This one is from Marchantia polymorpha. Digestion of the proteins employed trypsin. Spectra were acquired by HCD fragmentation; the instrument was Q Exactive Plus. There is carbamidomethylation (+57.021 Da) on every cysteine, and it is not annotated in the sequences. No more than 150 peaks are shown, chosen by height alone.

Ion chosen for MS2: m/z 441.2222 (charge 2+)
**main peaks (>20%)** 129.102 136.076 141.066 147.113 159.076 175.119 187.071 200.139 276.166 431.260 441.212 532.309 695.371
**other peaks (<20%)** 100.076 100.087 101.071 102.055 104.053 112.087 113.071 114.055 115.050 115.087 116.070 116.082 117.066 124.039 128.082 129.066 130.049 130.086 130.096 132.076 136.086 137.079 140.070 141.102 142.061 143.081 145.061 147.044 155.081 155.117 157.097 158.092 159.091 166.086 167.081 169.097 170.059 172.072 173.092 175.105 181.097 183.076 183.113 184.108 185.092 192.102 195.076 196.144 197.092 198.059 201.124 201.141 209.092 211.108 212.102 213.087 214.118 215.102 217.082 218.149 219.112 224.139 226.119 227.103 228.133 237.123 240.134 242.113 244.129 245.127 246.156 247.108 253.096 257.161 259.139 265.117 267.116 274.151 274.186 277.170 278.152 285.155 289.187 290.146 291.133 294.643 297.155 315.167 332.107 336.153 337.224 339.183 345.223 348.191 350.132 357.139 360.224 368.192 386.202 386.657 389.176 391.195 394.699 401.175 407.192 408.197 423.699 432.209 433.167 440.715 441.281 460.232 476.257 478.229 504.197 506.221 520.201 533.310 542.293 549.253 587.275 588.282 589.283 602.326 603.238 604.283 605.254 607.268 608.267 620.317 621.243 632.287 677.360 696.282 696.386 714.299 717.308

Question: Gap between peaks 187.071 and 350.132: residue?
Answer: Measured gap 163.061 versus residue mass 163.063: a match to tyrosine (Y).

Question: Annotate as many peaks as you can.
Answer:
147.113 → y1
218.149 → y2
289.187 → y3
360.224 → y4
431.260 → y5
532.309 → y6
695.371 → y7
348.191 → y7^2+
187.071 → b2
350.132 → b3
129.102 → y1-18
130.086 → y1-17
200.139 → y2-18
201.124 → y2-17
677.360 → y7-18
339.183 → y7-18^2+
433.167 → b4-18
159.076 → a2
214.118 → int. AAA
226.119 → int. TAA-18
244.129 → int. TAA
285.155 → int. AAAA
315.167 → int. TAAA
336.153 → int. YTA
407.192 → int. YTAA
102.055 → imm. E
136.076 → imm. Y
137.079 → imm. Y M+1
201.141 → y2-18 M+1
533.310 → y6 M+1

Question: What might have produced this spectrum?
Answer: GEYTAAAAK
Reliability: very high